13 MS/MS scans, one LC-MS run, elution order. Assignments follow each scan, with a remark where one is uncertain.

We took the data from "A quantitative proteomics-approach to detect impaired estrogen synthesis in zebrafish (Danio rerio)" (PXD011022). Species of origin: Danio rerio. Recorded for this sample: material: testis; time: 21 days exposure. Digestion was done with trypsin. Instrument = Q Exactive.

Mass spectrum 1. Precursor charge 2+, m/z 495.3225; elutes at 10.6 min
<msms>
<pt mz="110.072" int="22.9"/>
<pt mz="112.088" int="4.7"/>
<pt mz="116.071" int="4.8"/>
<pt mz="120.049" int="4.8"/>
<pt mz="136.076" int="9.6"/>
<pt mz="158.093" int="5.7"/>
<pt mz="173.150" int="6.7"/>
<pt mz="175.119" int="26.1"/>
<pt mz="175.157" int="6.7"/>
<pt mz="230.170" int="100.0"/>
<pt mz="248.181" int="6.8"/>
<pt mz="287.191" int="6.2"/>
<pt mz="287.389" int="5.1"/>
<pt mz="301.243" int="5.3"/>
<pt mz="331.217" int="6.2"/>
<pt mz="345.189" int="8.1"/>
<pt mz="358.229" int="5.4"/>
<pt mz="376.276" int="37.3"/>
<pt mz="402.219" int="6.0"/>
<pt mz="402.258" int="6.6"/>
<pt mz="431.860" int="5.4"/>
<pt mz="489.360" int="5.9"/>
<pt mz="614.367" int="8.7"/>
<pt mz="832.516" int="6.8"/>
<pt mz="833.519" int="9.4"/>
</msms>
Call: no reliable match
Neutral mass: 988.630 Da

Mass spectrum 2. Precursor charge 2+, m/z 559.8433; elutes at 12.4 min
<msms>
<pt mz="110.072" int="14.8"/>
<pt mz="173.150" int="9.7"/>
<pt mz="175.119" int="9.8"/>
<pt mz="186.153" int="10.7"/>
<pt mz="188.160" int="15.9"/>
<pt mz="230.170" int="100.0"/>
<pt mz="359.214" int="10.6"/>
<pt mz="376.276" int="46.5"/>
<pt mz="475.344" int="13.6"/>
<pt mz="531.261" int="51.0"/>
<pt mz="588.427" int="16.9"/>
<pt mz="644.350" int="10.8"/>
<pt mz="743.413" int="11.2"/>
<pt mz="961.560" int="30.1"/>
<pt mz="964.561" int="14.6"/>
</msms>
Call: [+42.0106]-MMLLIVK[+229.1629], tentative
Neutral mass: 1117.672 Da
Assignments: intact tag at 230.170 | y1 at 376.276 | y2 at 475.344 | b4 at 531.261 | y3 at 588.427 | b5 at 644.350 | b6 at 743.413

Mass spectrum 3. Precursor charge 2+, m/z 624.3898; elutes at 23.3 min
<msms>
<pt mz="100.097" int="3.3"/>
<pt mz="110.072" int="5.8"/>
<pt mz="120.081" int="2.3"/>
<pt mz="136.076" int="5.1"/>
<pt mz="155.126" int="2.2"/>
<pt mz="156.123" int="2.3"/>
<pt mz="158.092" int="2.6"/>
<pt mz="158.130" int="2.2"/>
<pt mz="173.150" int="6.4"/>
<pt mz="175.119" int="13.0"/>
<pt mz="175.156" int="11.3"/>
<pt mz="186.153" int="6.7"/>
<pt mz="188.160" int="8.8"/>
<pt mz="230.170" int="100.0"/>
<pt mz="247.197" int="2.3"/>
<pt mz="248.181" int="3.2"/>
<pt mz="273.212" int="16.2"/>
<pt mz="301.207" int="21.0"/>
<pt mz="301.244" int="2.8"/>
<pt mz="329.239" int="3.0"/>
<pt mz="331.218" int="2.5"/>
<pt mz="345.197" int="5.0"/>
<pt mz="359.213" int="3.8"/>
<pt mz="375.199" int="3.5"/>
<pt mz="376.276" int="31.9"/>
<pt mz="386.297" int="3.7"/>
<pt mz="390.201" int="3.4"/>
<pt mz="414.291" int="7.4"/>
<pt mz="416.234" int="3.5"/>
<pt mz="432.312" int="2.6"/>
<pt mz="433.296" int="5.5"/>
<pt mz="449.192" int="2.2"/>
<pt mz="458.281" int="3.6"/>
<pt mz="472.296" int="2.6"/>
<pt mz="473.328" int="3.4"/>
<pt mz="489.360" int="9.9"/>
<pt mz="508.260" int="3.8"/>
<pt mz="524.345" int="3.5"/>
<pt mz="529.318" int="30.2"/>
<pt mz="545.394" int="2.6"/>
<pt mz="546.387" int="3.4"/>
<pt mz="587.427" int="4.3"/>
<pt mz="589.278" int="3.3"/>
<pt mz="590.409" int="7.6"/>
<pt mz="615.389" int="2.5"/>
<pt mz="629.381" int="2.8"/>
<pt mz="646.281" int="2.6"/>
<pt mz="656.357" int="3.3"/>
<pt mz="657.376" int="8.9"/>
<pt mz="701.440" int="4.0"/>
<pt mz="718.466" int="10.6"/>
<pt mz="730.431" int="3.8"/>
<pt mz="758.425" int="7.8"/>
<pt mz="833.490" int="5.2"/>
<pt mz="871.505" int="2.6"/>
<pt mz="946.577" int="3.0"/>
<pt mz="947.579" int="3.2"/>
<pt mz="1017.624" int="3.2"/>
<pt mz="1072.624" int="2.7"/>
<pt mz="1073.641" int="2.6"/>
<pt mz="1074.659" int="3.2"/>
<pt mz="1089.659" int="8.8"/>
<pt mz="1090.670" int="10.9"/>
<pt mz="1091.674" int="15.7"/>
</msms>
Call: unknown
Neutral mass: 1246.765 Da
Several fragments fit a peptide of similar m/z: [+229.1629]-ALDQTLK[+229.1629] [z=2] - y1 at 376.276 | b2 at 414.291 | y2 at 489.360 | b3 at 529.318 | y3 at 590.409 | b4 at 657.376 | y4 at 718.466 | b5 at 758.425 | y5 at 833.490 | b6 at 871.505 | y6 at 946.577

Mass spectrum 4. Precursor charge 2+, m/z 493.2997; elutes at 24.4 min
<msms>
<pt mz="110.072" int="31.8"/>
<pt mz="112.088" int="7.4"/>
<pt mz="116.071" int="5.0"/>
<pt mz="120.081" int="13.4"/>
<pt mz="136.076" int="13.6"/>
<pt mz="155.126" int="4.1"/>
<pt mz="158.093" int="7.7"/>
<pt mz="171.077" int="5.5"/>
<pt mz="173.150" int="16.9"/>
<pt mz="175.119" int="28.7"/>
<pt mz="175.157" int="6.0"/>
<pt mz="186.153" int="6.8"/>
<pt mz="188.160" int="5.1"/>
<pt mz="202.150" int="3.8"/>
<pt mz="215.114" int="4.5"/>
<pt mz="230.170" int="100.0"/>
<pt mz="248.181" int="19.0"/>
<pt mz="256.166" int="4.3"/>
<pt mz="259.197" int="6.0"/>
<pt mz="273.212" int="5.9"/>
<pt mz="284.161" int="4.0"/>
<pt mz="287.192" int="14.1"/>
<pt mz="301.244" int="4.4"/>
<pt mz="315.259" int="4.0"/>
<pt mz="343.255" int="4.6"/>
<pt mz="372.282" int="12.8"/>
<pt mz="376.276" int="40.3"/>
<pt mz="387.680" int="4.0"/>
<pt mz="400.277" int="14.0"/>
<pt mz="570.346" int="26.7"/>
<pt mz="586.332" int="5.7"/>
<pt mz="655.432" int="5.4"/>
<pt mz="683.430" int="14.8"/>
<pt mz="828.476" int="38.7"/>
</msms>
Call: none found
Neutral mass: 984.585 Da

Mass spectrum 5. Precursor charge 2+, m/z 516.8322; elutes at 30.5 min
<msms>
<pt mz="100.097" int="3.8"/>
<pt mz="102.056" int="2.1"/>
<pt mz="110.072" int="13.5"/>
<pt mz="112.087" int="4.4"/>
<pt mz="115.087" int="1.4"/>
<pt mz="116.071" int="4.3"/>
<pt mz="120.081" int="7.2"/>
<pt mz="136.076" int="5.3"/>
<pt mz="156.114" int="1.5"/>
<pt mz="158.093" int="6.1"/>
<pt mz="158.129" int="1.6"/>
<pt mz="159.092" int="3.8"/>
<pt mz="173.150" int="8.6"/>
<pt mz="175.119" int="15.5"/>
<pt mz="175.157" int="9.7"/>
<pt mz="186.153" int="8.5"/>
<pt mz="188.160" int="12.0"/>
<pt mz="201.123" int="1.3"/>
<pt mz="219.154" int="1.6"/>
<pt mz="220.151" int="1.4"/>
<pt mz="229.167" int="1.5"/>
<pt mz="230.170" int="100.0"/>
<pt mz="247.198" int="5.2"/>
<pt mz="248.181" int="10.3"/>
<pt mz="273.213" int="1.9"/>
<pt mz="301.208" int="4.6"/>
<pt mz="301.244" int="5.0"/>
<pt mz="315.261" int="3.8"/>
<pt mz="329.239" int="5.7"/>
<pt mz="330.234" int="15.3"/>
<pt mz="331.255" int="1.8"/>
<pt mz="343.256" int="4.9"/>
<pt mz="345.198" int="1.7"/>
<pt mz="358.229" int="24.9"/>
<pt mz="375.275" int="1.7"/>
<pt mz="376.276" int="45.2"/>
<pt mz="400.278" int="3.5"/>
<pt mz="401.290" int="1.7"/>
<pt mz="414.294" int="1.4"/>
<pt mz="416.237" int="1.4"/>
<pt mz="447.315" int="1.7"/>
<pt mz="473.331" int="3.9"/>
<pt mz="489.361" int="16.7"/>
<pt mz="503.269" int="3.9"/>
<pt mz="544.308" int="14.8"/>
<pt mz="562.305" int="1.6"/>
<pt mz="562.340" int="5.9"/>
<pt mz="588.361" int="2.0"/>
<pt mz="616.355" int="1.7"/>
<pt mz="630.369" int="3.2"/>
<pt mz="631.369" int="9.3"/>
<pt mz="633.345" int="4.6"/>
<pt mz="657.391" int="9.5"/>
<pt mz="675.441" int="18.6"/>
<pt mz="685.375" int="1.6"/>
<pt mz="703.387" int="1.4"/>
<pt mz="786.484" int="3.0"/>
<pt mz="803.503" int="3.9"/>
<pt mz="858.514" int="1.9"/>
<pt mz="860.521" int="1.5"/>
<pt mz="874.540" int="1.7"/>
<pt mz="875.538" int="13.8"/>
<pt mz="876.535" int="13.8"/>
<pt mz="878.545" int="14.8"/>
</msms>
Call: unassigned
Neutral mass: 1031.650 Da

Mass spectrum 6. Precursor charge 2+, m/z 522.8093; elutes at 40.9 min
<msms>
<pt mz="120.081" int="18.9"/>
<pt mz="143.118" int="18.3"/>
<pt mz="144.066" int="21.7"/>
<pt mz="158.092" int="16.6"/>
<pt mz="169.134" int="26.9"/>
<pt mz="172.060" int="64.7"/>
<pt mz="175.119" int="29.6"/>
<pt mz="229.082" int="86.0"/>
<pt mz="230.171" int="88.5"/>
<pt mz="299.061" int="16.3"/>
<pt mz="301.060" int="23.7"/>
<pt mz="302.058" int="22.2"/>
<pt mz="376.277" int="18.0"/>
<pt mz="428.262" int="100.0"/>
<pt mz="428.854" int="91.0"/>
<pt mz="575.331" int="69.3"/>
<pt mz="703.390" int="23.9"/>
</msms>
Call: no confident match
Neutral mass: 1043.604 Da

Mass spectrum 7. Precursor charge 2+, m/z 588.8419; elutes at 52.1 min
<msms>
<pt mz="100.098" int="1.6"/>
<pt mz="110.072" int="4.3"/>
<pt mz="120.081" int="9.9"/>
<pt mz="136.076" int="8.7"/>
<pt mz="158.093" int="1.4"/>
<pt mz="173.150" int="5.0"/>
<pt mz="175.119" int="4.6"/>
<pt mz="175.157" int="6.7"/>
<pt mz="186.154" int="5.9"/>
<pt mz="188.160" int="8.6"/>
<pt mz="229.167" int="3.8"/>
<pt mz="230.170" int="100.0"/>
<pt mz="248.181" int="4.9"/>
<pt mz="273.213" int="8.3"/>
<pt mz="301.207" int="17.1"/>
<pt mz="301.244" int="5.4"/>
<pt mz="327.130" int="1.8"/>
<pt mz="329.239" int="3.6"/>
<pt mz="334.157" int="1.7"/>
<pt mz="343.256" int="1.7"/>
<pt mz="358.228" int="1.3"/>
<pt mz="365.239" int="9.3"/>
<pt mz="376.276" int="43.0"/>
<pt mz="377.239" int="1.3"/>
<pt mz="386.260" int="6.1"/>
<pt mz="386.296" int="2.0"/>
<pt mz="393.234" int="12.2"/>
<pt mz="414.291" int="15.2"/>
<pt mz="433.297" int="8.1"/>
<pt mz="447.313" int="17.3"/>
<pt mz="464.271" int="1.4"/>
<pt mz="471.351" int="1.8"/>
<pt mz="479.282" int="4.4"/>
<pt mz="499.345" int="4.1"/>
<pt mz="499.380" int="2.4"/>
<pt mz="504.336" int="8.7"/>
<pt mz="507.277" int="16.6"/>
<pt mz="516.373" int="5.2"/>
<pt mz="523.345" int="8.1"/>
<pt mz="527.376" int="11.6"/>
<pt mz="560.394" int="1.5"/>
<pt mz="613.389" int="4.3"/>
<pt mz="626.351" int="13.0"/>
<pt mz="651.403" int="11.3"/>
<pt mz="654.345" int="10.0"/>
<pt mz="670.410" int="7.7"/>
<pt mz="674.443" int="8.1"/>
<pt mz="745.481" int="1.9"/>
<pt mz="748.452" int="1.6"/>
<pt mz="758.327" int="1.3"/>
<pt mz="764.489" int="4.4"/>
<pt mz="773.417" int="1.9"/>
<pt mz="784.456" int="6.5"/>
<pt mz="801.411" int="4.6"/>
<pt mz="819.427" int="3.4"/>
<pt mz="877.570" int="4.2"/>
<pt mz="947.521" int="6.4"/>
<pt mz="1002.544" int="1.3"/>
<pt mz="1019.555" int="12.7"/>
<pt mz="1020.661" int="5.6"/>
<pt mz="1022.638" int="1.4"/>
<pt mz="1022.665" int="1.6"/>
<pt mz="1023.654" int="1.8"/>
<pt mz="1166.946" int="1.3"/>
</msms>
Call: no peptide assigned
Neutral mass: 1175.669 Da

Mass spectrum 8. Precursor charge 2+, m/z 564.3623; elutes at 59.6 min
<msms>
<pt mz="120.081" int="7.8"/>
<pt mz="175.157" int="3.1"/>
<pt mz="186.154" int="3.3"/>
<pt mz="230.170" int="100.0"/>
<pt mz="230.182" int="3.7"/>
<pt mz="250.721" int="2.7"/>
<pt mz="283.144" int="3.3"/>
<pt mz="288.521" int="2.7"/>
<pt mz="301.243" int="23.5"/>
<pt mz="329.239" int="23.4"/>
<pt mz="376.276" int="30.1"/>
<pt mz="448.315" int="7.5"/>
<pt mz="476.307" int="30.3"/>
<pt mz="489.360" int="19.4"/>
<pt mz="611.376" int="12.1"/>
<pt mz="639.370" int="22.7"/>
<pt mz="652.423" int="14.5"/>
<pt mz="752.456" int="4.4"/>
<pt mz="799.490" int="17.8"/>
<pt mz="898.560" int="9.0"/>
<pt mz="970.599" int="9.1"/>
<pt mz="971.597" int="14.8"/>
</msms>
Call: no confident match
Neutral mass: 1126.710 Da

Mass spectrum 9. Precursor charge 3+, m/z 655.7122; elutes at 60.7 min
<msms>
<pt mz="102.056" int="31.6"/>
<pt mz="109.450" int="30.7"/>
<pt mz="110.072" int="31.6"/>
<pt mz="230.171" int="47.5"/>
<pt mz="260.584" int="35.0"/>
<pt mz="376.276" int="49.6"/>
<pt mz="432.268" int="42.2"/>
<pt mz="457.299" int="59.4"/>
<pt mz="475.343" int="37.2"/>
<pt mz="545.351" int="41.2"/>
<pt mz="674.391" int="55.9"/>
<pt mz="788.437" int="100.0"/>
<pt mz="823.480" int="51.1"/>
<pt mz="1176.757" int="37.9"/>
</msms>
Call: [+229.1629]-TTIENIQLPHTLLSR, good
Modified residues: a TMT 6/10/11-plex tag on the N-terminus | Molecular formula: C84[13C]4H150N23[15N]O26 | Calculated mass: 1964.1258 Da | Bonds covered: 5 of 14 | Source protein: DNA replication licensing factor MCM4 (mcm4, Q6NZV2) | Organism: Danio rerio | Neutral mass: 1964.115 Da
Assignments: imm. E at 102.056 | imm. H at 110.072 | intact tag at 230.171 | b2 at 432.268 | b3 at 545.351 | b4 at 674.391 | b5 at 788.437 | y7 at 823.480

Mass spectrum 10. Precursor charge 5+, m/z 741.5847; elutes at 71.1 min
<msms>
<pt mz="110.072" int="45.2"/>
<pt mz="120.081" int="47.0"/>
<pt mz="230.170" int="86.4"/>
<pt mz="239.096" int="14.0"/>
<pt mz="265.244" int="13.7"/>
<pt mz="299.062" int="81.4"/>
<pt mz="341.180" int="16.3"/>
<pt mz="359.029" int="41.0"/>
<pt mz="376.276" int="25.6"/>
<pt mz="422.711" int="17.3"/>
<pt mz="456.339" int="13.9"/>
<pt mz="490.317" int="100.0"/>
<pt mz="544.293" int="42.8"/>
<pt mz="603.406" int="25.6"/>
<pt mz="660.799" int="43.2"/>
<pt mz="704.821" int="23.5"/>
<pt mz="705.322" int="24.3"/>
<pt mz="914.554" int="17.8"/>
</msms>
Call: no peptide assigned
Neutral mass: 3702.887 Da

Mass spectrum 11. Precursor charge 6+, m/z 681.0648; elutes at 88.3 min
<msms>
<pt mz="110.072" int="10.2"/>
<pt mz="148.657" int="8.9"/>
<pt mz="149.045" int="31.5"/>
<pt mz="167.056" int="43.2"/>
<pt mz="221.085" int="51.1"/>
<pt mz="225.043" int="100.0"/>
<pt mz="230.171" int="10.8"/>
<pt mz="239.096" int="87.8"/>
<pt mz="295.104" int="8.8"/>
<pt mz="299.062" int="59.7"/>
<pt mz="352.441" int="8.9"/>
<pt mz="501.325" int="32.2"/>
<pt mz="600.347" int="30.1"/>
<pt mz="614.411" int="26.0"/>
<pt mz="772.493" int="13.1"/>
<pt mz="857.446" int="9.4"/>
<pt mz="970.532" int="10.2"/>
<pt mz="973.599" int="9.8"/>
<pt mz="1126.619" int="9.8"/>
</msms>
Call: unassigned
Neutral mass: 4080.345 Da

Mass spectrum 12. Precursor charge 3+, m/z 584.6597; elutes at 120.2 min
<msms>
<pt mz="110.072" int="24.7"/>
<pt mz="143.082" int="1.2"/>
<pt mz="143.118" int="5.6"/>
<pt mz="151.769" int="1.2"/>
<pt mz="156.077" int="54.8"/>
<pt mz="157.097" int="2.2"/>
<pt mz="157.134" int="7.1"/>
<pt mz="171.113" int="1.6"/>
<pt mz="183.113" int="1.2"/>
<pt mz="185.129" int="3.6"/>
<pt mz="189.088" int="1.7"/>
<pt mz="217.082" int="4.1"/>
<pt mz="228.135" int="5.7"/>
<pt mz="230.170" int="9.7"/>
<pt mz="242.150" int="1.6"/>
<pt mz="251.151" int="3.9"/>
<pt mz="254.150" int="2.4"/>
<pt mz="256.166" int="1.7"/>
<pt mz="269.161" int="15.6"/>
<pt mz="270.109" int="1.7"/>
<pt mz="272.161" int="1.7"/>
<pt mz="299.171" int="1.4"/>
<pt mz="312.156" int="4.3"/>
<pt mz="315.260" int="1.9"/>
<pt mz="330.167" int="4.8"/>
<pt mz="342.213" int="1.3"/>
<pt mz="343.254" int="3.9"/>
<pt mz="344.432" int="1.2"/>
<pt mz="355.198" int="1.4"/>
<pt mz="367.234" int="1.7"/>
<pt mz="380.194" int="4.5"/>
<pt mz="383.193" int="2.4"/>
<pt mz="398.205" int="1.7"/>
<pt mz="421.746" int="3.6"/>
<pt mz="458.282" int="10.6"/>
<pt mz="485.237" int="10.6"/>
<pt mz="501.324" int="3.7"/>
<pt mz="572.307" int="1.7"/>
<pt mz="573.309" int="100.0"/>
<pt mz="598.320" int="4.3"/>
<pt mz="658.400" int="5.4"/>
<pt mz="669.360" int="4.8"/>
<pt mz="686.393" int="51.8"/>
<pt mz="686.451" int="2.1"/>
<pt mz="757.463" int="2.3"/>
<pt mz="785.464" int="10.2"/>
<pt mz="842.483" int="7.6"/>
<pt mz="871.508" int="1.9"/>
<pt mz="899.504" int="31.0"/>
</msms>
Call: unknown
Neutral mass: 1750.957 Da

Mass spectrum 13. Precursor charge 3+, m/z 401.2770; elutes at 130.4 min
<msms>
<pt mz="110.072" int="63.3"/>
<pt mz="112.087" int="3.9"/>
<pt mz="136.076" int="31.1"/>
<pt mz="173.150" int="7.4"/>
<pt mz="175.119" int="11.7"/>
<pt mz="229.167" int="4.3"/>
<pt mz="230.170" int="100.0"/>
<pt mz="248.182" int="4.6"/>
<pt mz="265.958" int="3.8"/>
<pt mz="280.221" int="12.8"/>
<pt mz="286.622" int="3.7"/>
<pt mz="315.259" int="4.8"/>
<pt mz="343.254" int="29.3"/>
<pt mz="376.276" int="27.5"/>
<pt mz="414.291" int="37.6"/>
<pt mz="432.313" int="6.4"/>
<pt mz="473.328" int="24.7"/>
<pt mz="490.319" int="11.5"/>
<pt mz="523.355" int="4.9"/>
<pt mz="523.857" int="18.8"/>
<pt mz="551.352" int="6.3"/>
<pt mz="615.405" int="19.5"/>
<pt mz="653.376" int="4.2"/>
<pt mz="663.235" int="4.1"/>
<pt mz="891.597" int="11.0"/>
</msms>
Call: no confident match
Neutral mass: 1200.809 Da